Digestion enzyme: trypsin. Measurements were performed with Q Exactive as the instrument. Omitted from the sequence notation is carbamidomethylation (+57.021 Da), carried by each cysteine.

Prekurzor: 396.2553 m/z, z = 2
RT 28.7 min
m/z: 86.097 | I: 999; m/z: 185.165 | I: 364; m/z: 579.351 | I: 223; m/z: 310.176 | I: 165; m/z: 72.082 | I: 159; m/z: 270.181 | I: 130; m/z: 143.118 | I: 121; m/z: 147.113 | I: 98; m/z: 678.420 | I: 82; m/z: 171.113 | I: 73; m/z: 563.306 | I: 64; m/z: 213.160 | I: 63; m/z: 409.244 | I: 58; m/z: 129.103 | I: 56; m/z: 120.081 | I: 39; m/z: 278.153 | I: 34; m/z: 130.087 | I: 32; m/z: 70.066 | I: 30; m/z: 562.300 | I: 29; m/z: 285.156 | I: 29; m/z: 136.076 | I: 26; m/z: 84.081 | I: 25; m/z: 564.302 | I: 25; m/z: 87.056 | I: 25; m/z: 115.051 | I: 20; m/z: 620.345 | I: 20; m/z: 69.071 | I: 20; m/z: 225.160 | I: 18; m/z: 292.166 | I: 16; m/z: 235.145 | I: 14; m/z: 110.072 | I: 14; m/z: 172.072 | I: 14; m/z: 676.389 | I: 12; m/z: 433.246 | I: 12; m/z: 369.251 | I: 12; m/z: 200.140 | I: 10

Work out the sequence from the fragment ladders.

The 2+ precursor at m/z 396.2553 corresponds to a neutral mass of 790.496 Da.

Stepping through the y ions from the C-terminus, beginning from water plus a proton (19.018):
y1 147.113: +128.095 = K
y2 310.176: +163.063 = Y
y3 409.244: +99.068 = V
y5 579.351: +170.107 = possibly A + V, or G + L/I
y6 678.420: +99.069 = V
From the final y ion to the full peptide (MH+): 113.08 = L/I

Reading the b ions from the N-terminus, with a proton (1.007) as the start:
b2 213.160: +212.153 = possibly L/I + V
b3 270.181: +57.021 = G

Given the precursor mass, the b ion at 270.181 and the y ion at 409.244 break bonds that are 113.09 apart: L/I

The sequence assigned to this spectrum is IVGIVYK, and its computed mass is 790.495 Da. The mass differences alone cannot distinguish L from I.

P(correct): 99%
Peak annotations:
86.10	L/I immonium
185.17	a2
579.35	y5
310.18	y2
72.08	V immonium
270.18	b3
143.12	int(GI-CO)
147.11	y1
678.42	y6
171.11	int(GI)
213.16	b2
409.24	y3
129.10	y1-H2O
130.09	y1-NH3
136.08	Y immonium
84.08	K-NH3 immonium
292.17	y2-H2O
433.25	int(GIVY)
369.25	int(VGIV)